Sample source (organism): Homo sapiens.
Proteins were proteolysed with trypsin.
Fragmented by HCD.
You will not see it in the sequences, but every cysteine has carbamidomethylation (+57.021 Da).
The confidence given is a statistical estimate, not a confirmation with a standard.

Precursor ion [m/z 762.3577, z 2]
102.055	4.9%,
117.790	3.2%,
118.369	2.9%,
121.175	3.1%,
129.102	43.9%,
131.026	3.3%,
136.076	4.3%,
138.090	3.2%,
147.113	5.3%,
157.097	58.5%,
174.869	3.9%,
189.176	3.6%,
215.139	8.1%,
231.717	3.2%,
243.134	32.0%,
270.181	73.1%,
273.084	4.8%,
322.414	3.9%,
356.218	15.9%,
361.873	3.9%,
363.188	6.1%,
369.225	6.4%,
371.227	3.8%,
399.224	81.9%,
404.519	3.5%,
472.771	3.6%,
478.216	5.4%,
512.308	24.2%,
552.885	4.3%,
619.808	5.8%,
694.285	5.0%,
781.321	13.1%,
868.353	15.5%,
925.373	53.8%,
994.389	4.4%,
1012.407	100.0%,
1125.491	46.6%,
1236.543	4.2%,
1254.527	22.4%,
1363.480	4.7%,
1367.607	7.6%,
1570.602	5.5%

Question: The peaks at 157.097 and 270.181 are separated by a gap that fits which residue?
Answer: The peaks are 113.084 apart, matching leucine or isoleucine (L/I) with residue mass 113.084.

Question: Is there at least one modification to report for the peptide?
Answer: Yes. To report: carbamylation on the N-terminus.

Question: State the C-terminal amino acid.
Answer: Lysine, i.e. K.

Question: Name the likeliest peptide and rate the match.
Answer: (carb)-ILELSGSSSEDSEK
Est. probability: 99%
Lower-ranked matches: n/a

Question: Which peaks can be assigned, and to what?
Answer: imm. E = 102.055 | a1 = 129.102 | y1 = 147.113 | b1 = 157.097 | int LE-CO = 215.139 | int LE = 243.134 | b2 = 270.181 | int LEL = 356.218 | y3 = 363.188 | a3 = 371.227 | b3 = 399.224 | y4 = 478.216 | b4 = 512.308 | y6 = 694.285 | y7 = 781.321 | y8 = 868.353 | y9 = 925.373 | y10-H2O = 994.389 | y10 = 1012.407 | y11 = 1125.491 | y12 = 1254.527 | y13 = 1367.607